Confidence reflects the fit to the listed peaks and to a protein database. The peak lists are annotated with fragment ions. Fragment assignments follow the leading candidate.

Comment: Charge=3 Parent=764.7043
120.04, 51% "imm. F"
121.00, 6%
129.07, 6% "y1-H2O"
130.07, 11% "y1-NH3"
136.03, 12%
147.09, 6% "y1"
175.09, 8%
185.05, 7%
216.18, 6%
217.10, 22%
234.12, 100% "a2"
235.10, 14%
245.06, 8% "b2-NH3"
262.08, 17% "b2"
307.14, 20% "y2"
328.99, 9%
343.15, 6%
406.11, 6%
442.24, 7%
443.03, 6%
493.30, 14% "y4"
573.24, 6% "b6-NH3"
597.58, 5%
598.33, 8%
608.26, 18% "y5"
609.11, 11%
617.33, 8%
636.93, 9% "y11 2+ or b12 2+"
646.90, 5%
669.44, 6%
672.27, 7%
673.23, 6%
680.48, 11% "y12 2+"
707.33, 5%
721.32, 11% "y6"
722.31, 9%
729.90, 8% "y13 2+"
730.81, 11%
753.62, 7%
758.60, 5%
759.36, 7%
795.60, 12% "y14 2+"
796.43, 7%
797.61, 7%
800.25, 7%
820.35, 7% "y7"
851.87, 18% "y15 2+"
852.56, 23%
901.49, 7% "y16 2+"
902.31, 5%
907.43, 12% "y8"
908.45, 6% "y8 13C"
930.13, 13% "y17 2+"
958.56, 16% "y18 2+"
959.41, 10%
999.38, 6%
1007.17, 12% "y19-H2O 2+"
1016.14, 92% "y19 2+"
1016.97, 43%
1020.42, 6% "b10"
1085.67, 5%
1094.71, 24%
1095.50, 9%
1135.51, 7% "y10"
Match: NFN[+0.9840]GGVLMVSHDISVIDSVC[+57.0215]K (confidence 95%)
PTMs: deamidation on N3 and carbamidomethylation on C20
Chemical formula: C98H158N26O33S2
Theoretical neutral mass: 2291.0926 Da
Precursor error: -0.7 ppm
Share of listed intensity explained: 59%
Bonds covered: 17 of 20
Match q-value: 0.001
Protein: Protein GCN20 (GCN20, P43535)
Observed mass: 2291.091 Da
Stretches of unproven order: N1-F2, D12-I13, S18-V19

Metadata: Species sampled: Saccharomyces cerevisiae. Experimental condition: material: chromatin fraction. Digestion protease: trypsin. Recorded with HCD fragmentation (instrument: Orbitrap Fusion). MS2 resolution: low (0.5 m/z tolerance).